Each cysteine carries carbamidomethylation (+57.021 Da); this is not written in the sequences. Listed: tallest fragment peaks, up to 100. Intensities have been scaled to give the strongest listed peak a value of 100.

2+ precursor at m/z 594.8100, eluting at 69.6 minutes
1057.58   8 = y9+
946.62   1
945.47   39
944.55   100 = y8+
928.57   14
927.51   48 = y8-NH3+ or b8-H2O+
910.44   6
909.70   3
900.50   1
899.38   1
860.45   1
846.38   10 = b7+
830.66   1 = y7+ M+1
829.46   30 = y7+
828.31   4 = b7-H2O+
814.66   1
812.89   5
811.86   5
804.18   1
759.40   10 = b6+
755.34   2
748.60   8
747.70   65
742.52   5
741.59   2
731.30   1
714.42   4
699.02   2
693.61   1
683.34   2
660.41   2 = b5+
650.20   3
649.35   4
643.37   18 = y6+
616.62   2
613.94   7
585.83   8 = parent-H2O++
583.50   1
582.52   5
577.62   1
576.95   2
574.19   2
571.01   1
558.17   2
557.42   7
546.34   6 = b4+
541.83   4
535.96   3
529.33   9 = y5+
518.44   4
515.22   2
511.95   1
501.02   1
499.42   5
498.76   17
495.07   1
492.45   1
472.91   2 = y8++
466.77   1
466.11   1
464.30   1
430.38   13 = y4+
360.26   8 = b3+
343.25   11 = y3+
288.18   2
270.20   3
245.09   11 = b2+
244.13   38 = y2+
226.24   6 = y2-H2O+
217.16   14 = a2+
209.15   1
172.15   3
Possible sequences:
1) MLDWNVSVPK, probability 0.99
Mods: none
Chemical formula: C54H85N13O15S
Precursor error: +3.8 ppm
Matched intensity: 58%
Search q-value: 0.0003
From protein: BON domain-containing protein (E0H31_09495, A0A8G2J230)
Location: 88-97
Measured neutral mass: 1187.605 Da

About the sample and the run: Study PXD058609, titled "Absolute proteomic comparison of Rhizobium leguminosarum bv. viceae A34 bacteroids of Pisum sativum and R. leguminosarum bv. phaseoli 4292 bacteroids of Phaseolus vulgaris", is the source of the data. Bacteroid proteomes of near isogenic Rhizobium leguminosarum strains were compared between pea nodules (bv. viciae A34) and common bean nodules (bv. phaseoli 4292). Absolute protein abundance was measured with a Hi3 spike-in standard, using three biological replicates each run three times. Recorded for this sample: material: root nodule bacteroids. The protease here was trypsin. Measured on LTQ Orbitrap (CID). Fragments were measured at unit resolution, so match them within 0.5 m/z.